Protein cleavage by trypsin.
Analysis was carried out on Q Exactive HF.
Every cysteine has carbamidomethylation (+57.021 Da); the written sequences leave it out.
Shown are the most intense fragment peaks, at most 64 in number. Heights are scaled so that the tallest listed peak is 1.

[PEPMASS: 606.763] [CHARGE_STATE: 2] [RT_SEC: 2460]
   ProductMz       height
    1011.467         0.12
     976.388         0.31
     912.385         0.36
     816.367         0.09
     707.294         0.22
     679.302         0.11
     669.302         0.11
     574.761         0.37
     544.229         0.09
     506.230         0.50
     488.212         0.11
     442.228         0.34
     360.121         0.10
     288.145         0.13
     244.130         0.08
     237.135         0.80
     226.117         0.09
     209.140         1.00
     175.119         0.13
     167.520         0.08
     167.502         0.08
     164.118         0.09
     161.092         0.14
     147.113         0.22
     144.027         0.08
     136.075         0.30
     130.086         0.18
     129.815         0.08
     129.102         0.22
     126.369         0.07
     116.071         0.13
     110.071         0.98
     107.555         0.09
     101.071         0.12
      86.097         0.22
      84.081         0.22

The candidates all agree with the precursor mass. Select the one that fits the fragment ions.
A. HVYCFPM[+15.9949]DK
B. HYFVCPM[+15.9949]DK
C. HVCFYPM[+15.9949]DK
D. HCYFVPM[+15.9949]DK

Selected: C, HVCFYPM[+15.9949]DK.

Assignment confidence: 99%
Matched peaks:
* 147.113 = y1+
* 506.230 = y4+
* 669.302 = y5+
* 816.367 = y6+
* 976.388 = y7+
* 237.135 = b2+
* 544.229 = b4+
* 707.294 = b5+
* 129.102 = y1-H2O+
* 130.086 = y1-NH3+
* 244.130 = y2-H2O+
* 442.228 = y4-CH4SO+
* 488.212 = y4-H2O+
* 1011.467 = y8-CH4SO+
* 209.140 = a2+
* 679.302 = a5+
* 574.761 = parent-CH4SO++
* 360.121 = PM[+15.9949]D internal
* 84.081 = imm K-NH3
* 110.071 = imm H
* 136.075 = imm Y